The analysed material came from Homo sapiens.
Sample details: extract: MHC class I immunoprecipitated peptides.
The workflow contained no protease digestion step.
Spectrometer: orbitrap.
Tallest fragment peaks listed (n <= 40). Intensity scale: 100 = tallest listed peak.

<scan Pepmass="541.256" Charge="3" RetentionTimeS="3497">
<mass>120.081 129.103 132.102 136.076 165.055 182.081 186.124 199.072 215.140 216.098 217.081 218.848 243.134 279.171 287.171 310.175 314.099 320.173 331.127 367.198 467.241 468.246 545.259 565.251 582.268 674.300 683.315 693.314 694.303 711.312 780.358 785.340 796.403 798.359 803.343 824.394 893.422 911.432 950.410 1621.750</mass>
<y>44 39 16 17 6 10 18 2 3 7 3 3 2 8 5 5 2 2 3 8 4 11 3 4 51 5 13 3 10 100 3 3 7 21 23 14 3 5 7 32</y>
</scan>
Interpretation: RYFDEISQDTGKY - 0.99
Elemental formula: C72H104N18O25
Theoretical neutral mass: 1620.7420 Da
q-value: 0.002
Protein's organism: Homo sapiens
Measured neutral mass: 1620.746 Da
Residues whose order the peaks leave open: R1-Y2, Q8-D9
Labelled peaks:
120.081 → immonium F
136.076 → immonium Y
182.081 → y1
186.124 → internal GK
199.072 → internal DT-H2O
215.140 → internal EI-CO
216.098 → internal SQ
217.081 → internal DT
243.134 → internal EI
287.171 → internal TGK
310.175 → y2
320.173 → b2
331.127 → internal SQD
367.198 → y3
467.241 → b3
468.246 → y4
582.268 → b4
683.315 → a5
694.303 → y6-NH3
711.312 → b5
780.358 → y7-H2O
796.403 → a6
798.359 → y7
824.394 → b6
893.422 → b7-H2O
911.432 → b7
1621.750 → p